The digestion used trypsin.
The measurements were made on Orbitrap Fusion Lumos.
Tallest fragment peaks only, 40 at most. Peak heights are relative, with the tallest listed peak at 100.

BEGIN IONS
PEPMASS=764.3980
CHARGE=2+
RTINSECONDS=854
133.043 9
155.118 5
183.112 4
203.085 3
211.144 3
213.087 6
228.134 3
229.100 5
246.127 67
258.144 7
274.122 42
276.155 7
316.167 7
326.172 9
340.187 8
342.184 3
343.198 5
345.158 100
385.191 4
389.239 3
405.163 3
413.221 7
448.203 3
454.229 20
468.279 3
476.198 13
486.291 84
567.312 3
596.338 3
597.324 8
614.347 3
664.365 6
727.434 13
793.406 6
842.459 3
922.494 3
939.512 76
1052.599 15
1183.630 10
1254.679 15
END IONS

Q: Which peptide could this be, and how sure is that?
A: C(+57.02)LAMLPDLQPLEK - secure, 99%

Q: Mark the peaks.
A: a1 at 133.043, int. AM at 203.085, int. LP at 211.144, int. PD at 213.087, a2 at 246.127, y2-H2O at 258.144, b2 at 274.122, y2 at 276.155, int. LAM at 316.167, int. LPD at 326.172, int. PLE at 340.187, int. MLP at 342.184, b3 at 345.158, y3 at 389.239, y7-NH3++ at 413.221, a4 at 448.203, int. PDLQ at 454.229, y4-H2O at 468.279, b4 at 476.198, y4 at 486.291, y5-H2O at 596.338, y5-NH3 at 597.324, y5 at 614.347, int. PDLQPL at 664.365, y6 at 727.434, y7 at 842.459, y8-NH3 at 922.494, y8 at 939.512, y9 at 1052.599, y10 at 1183.630, y11 at 1254.679

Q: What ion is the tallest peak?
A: It is b3 at m/z 345.158: the first 3 residues (CLA), charge 1+.

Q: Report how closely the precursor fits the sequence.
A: The theoretical value, m/z 764.3991, yields a relative error of -1.5 ppm.

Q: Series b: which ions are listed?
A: b2, b3 and b4.

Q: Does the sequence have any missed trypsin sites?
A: No.